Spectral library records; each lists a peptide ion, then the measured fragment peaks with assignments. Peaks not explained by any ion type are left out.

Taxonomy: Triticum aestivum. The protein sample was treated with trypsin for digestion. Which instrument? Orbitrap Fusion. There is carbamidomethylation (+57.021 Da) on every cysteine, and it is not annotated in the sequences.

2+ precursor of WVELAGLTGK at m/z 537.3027
<pre>
129.10 21 <y1-H2O>
130.09 6 <y1-NH3>
147.11 14 <y1>
159.09 42 <imm(W)>
204.13 13 <y2>
258.16 94 <a2>
286.15 26 <b2>
305.18 23 <y3>
415.20 9 <b3>
475.29 21 <y5>
528.79 16 <parent-NH3(2+)>
546.33 30 <y6>
659.41 31 <y7>
770.44 22 <y8-H2O>
788.45 100 <y8>
887.52 30 <y9>
</pre>
Match confidence: 0.99